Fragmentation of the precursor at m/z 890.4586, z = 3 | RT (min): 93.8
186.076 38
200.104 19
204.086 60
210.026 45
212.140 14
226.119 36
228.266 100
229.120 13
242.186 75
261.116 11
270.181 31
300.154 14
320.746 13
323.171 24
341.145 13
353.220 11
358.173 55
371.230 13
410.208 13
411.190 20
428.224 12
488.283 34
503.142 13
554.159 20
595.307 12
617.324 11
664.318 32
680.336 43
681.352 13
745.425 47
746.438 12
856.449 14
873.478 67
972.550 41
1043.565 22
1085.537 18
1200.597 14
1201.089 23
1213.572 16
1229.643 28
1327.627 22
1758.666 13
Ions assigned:
- y4, 488.28
- y7 +SAV, 745.43
- y8 +Q, 873.48
- y9 +V, 972.55
- y12 +GEA, 1229.64
- y23 2+, 1200.60
- b2 +(cam)-IV, 270.18
- b3 +T, 371.23
- b9, 1085.54
- b10 +Q, 1213.57
- b12 +GG, 1327.63
- b12 2+, 664.32
- y8-NH3, 856.45
- b3-H2O, 353.22
- a2, 242.19
- internal AQ, 200.10
- internal VE, 229.12
- internal LGE, 300.15
- y23 2+ M+1, 1201.09
Sequences that fit:
* (cam)-IVTVEDHYAQGGLGEAVQSAVALER	less likely, 25%

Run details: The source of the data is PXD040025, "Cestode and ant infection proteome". Biological source: Temnothorax nylanderi. Protein cleavage by trypsin. Tandem mass spectra were obtained on Q Exactive HF by means of HCD fragmentation.